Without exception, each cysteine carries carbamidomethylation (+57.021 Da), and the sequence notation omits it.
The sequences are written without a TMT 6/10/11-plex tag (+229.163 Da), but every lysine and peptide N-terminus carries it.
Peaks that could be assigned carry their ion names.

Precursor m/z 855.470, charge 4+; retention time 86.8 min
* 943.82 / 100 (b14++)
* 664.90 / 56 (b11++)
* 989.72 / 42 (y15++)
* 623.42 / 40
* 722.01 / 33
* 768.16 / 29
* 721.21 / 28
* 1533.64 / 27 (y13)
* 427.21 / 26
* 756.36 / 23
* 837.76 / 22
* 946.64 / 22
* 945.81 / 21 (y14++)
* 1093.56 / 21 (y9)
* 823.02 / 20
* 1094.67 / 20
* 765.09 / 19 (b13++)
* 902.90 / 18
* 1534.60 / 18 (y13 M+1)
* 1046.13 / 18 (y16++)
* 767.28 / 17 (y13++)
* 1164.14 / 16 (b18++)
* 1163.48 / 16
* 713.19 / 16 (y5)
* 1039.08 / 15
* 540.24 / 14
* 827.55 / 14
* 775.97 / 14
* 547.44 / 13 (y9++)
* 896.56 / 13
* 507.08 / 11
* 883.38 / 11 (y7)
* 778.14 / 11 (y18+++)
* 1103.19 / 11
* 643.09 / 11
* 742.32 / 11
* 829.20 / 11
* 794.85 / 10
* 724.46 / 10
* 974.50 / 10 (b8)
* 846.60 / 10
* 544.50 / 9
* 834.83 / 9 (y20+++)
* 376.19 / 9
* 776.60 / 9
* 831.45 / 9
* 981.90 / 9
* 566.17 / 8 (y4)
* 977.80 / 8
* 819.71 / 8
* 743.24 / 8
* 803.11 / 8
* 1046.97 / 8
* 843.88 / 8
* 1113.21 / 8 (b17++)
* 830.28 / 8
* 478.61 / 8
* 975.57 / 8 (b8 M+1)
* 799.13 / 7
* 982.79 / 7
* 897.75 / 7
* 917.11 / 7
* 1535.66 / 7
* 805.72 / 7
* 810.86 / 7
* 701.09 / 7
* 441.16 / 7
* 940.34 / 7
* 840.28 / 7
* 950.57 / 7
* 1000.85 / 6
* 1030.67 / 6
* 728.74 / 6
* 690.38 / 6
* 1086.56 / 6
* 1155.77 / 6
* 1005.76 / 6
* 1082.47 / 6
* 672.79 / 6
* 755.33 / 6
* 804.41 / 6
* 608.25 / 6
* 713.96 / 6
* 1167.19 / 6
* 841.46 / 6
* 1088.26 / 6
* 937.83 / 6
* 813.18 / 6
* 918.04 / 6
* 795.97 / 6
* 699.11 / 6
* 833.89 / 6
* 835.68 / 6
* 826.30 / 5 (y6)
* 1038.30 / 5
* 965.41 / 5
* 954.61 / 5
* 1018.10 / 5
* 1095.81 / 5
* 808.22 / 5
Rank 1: EPTGESSGLQLLSKPELTPLGIFYNNR
How sure: high, 99%
PTMs: only the fixed ones; Molecular formula: C148[13C]8H250N36[15N]2O47; Calculated mass: 3417.8550 Da; Explained intensity: 36%; Bonds covered: 13 of 26; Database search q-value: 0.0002; Observed mass: 3417.851 Da; Residues whose order the peaks leave open: E1-S7, Q10-L11, P15-L17, P19-L20, Y24-R27

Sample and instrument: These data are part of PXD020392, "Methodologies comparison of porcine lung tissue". The biological material was derived from Sus scrofa domesticus. Sample conditions: material: lung tissue; tmt mix: control and hydrogen sulfide inhalation lung samples; fraction: fraction 4. The digesting enzyme was trypsin. Mass spectrometer Orbitrap Fusion Lumos, fragmentation CID. Fragment tolerance: 0.5 m/z.